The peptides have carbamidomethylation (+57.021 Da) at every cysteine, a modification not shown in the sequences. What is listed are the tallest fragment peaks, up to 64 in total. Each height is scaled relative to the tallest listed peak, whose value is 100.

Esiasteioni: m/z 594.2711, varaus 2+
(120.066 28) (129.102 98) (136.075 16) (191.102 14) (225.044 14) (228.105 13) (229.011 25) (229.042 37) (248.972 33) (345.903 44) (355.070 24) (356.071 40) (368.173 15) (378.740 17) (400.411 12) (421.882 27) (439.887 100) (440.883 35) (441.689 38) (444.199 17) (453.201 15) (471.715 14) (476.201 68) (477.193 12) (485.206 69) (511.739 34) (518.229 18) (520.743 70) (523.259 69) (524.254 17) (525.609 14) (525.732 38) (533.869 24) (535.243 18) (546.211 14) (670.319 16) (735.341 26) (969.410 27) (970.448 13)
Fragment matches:
485.206	b8²⁺
523.259	b4
476.201	b8-H2O²⁺
525.732	b9-H2O²⁺
441.689	b7²⁺
120.066	y1
969.410	b8
735.341	b6
368.173	b6²⁺
453.201	y4
Matches: {"KEQHPDM[+15.9949]SVT": 0.99}
Modified residues: oxidation on M7
Molecular formula: C48H78N14O19S
Monoisotopic mass: 1186.5288 Da
Backbone bonds with an ion: 5 of 9
Precursor neutral mass: 1186.528 Da

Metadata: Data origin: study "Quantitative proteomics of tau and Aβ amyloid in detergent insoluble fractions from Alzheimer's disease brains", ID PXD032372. Species of origin: Homo sapiens. Sample details: material: frontal cortex; clinical group: Alzheimer's disease. Digested with Lys-N. MS/MS on Orbitrap Eclipse, fragmentation by HCD.